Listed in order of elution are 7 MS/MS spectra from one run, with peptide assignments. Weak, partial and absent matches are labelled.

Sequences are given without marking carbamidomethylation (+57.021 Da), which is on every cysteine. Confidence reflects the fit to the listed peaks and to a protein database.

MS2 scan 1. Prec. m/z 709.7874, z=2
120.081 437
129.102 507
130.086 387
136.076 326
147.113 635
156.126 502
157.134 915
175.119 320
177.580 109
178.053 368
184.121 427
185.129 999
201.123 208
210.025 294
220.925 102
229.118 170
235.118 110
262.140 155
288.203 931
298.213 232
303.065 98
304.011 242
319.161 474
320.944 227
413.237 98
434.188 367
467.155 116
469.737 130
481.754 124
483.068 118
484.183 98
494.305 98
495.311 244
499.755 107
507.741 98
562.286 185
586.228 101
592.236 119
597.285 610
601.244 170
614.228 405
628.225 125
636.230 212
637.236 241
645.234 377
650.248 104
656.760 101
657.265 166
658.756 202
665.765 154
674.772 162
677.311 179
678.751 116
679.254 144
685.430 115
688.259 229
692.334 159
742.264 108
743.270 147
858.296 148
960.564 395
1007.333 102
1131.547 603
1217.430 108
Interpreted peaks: 147.113 [y1]; 262.140 [y2]; 319.161 [y3]; 434.188 [y4]; 562.286 [y5]; 677.311 [y6]; 185.129 [b2]; 298.213 [b3]; 742.264 [b6]; 129.102 [y1-H2O]; 130.086 [y1-NH3]; 628.225 [b11-NH3(2+)]; 157.134 [a2]; 120.081 [imm(F)]
Proposed peptide: ALLDFEDKDGDK with an iron(III) ion in place of three protons (+52.911 Da) (unlocalised)
Posterior probability: 0.90
Lower-ranked matches: -

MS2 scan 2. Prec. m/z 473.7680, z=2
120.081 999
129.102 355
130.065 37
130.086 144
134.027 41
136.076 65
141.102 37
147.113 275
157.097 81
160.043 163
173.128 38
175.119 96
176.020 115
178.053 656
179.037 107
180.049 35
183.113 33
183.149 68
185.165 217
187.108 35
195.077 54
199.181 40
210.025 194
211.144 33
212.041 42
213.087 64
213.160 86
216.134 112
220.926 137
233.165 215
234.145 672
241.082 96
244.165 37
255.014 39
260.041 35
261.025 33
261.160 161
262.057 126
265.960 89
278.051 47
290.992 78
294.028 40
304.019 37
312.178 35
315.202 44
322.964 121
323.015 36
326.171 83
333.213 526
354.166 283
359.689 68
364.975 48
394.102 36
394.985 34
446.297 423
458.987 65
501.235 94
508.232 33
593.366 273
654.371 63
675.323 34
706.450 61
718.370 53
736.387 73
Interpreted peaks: 147.113 [y1]; 234.145 [y2]; 333.213 [y3]; 446.297 [y4]; 593.366 [y5]; 706.450 [y6]; 241.082 [b2]; 354.166 [b3]; 501.235 [b4]; 129.102 [y1-H2O]; 130.086 [y1-NH3]; 216.134 [y2-H2O]; 315.202 [y3-H2O]; 213.087 [a2]; 326.171 [a3]; 185.165 [int(IV-CO)]; 187.108 [int(VS)]; 213.160 [int(IV)]; 233.165 [int(LF-CO)]; 261.160 [int(LF)]; 120.081 [imm(F)]
Proposed peptide: EE[Dehydrated]LFIVSK
Posterior probability: 0.45
Lower-ranked matches: E[Dehydrated]ELFIVSK - 0.45

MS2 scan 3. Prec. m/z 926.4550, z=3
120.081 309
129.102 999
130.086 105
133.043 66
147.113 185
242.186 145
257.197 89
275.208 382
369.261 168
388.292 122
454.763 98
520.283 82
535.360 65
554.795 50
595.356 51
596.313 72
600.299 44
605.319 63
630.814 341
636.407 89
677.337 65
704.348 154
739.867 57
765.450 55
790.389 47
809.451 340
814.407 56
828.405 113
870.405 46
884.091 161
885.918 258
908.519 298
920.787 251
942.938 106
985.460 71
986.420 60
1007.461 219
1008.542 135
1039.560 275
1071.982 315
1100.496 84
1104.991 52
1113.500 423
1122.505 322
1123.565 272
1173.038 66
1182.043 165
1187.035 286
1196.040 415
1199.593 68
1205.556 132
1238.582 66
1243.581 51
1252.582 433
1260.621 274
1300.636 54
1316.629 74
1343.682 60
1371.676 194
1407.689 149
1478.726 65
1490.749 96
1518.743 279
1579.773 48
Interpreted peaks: none made
Proposed peptide: no peptide assigned

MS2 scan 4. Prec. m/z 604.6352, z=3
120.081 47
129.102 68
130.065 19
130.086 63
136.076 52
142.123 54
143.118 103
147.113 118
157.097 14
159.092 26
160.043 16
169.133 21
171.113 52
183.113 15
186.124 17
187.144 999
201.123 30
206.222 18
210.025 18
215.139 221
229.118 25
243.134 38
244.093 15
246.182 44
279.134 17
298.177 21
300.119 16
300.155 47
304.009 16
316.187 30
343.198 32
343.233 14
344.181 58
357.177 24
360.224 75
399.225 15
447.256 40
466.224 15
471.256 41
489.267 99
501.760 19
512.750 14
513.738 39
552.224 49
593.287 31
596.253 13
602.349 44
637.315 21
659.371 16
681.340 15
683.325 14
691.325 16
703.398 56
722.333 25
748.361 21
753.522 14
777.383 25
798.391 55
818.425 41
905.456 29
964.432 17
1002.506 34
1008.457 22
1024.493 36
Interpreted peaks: 147.113 [y1]; 246.182 [y2]; 360.224 [y3]; 489.267 [y4]; 602.349 [y5]; 703.398 [y6]; 818.425 [y7]; 905.456 [y8]; 1002.506 [y9]; 501.760 [y9(2+)]; 215.139 [b2]; 316.187 [b3]; 681.340 [b6]; 129.102 [y1-H2O]; 130.086 [y1-NH3]; 343.198 [y3-NH3]; 471.256 [y4-H2O]; 298.177 [b3-H2O]; 187.144 [a2]; 201.123 [int(VE-CO)]; 229.118 [int(VE)]; 243.134 [int(IE)]; 244.093 [int(EN)]; 300.119 [int(PSD)]; 344.181 [int(TIE)]; 357.177 [int(IEN)]
Proposed peptide: TITLEVEPSDTIENVK, carrying an aluminium ion in place of three protons (+23.958 Da) at an undetermined site
Posterior probability: 0.90
Lower-ranked matches: -

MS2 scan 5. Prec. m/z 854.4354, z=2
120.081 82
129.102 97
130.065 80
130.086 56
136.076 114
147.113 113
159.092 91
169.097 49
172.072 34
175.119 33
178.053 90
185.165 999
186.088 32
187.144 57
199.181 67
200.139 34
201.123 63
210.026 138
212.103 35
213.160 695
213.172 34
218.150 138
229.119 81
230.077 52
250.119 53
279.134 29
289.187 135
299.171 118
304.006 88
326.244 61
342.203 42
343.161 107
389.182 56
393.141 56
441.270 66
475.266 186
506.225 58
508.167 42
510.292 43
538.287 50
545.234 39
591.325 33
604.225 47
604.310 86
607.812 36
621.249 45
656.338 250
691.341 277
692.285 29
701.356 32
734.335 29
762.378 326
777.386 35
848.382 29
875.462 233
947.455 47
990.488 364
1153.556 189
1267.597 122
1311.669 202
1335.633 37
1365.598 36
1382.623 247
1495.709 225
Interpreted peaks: 147.113 [y1]; 218.150 [y2]; 289.187 [y3]; 475.266 [y4]; 604.310 [y5]; 691.341 [y6]; 762.378 [y7]; 875.462 [y8]; 990.488 [y9]; 1153.556 [y10]; 1267.597 [y11]; 1382.623 [y12]; 1495.709 [y13]; 213.160 [b2]; 326.244 [b3]; 441.270 [b4]; 129.102 [y1-H2O]; 130.086 [y1-NH3]; 200.139 [y2-H2O]; 201.123 [y2-NH3]; 1365.598 [y12-NH3]; 538.287 [b5-NH3]; 701.356 [b6-NH3]; 185.165 [a2]; 229.119 [int(LD)]; 230.077 [int(DN)]; 342.203 [int(ILD)]; 343.161 [int(LDN)]; 393.141 [int(DNY)]; 506.225 [int(LDNY)]; 508.167 [int(DNYD)]; 136.076 [imm(Y)]; 159.092 [imm(W)]
Proposed peptide: VILDNYDLASEWAAK
Posterior probability: 0.99
Lower-ranked matches: -

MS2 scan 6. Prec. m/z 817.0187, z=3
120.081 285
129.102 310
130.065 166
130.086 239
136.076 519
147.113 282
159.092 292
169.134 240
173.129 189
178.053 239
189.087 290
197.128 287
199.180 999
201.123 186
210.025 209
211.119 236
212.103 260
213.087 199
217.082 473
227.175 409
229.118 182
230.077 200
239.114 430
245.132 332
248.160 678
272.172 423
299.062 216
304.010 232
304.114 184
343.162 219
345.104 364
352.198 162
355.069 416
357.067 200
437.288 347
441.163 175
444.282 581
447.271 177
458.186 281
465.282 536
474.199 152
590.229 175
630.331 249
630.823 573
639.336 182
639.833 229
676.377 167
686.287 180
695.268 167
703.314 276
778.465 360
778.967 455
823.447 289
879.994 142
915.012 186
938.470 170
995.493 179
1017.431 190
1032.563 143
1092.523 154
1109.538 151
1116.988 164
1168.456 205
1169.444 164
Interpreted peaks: 147.113 [y1]; 248.160 [y2]; 444.282 [y4]; 1116.988 [y19(2+)]; 217.082 [b2]; 304.114 [b3]; 129.102 [y1-H2O]; 130.086 [y1-NH3]; 630.823 [y10-H2O(2+)]; 189.087 [a2]; 136.076 [imm(Y)]; 159.092 [imm(W)]
Proposed peptide: SESLDDGSPCTDWYQELPVTK, carrying a sodium ion in place of a proton (+21.982 Da) at an undetermined site
Posterior probability: 0.40
Lower-ranked matches: -

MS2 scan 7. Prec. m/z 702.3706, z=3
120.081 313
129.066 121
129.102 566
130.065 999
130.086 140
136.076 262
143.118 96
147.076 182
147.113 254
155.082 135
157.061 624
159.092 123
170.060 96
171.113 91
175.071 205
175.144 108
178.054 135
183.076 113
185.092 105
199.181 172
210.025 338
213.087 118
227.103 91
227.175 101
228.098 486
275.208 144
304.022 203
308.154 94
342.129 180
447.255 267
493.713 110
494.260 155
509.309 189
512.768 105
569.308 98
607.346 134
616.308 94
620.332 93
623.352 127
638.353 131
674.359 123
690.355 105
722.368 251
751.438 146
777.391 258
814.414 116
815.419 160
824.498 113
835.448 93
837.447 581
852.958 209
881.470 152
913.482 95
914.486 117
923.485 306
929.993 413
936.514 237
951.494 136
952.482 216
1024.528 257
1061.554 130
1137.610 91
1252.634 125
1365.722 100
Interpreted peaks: 147.113 [y1]; 275.208 [y2]; 1024.528 [y8]; 512.768 [y8(2+)]; 1137.610 [y9]; 569.308 [y9(2+)]; 1252.634 [y10]; 690.355 [b11(2+)]; 815.419 [b13(2+)]; 129.102 [y1-H2O]; 130.086 [y1-NH3]; 620.332 [y5-NH3]; 623.352 [b5-NH3]; 1061.554 [b9-H2O]; 136.076 [imm(Y)]; 159.092 [imm(W)]
Proposed peptide: IERIQNPDLWNSYQAKK selected as M+2
Posterior probability: 0.75
Lower-ranked matches: -

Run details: The sample originates from Homo sapiens. Sample conditions: material: oocyte (single cell); time: metaphase II; treatment: in vitro maturation. The proteins were cleaved with trypsin. Tandem mass spectra were obtained on Q Exactive HF by means of HCD fragmentation.